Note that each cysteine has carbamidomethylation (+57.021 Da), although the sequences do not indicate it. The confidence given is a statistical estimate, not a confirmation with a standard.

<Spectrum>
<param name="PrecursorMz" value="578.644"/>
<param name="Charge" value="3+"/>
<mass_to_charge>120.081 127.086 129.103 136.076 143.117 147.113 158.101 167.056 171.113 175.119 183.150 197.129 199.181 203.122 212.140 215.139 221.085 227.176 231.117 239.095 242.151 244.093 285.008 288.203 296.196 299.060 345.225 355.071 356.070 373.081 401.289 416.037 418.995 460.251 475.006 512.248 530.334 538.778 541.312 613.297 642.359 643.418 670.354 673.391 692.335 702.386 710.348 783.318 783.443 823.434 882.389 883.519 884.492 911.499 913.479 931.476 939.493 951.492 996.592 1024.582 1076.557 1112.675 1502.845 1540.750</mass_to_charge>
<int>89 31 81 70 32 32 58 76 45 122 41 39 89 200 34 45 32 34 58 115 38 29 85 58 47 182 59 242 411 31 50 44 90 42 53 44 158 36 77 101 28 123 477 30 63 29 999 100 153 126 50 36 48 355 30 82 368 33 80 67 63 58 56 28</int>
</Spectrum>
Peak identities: y1 (175.119); y4 (512.248); y5 (613.297); y6 (710.348); y7 (823.434); y8 (951.492); b5 (541.312); b6 (670.354); b7 (783.443); b8 (911.499); b9 (1024.582); y6-H2O (692.335); b2-NH3++ (127.086); a6 (642.359); a9 (996.592); int(LQ) (242.151); Imm-Y (136.076)
Ranking:
1. RLAAEELQLPTSSYR | secure, 99%
Chemical formula: C75H124N22O25
Cleavages seen: 8 of 14
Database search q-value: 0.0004
Taxon: Enterobacter cloacae
Measured neutral mass: 1732.910 Da
Residues the ladder does not order: R1-E5, S12-Y14

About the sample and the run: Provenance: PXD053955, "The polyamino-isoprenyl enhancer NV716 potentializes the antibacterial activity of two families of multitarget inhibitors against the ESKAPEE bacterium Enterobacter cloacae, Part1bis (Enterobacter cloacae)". Source organism: Enterobacter cloacae. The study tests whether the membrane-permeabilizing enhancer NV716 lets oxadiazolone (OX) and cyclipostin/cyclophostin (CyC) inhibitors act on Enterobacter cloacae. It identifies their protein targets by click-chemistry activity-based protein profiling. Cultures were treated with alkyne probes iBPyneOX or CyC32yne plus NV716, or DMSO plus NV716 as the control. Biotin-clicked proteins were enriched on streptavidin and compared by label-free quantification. Sample conditions: strain: ATCC 23355; material: cell lysate; extract: streptavidin enrichment of click-labelled proteins. Enzymatic digestion was performed using trypsin. The instrument was Q Exactive Plus. Charge deconvolution was applied to those fragments whose charge was readable.